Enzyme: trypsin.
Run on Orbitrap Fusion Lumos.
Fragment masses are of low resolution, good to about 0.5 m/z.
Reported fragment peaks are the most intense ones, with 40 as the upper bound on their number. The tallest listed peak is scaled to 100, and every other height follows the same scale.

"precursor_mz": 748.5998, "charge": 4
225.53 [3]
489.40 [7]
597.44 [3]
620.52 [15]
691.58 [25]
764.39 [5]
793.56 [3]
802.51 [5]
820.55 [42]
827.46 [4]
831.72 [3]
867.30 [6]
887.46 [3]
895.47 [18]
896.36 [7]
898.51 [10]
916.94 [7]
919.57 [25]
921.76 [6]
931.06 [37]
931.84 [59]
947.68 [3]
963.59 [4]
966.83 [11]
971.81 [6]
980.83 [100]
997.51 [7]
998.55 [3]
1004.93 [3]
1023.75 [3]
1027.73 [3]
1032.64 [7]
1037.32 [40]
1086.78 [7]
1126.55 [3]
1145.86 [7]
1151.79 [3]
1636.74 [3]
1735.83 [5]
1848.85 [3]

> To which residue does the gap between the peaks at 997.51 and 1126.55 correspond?
The gap is 129.04, which matches glutamate (E), residue mass 129.04.

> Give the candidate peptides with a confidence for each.
- SHGSLDDDAVESYREAGAVLVEAMNEAR, 0.99

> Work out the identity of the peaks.
- 489.40: y4
- 597.44: b6
- 620.52: y5
- 691.58: y6
- 802.51: y7-H2O
- 820.55: y7
- 827.46: b8
- 895.47: b17²⁺
- 898.51: b9
- 919.57: y8
- 931.06: b18²⁺
- 971.81: b19-H2O²⁺
- 980.83: b19²⁺
- 997.51: b10
- 998.55: b10+i
- 1032.64: y9
- 1037.32: b20²⁺
- 1086.78: b21²⁺
- 1126.55: b11

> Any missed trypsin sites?
Missed cleavage count: 1; located after R14.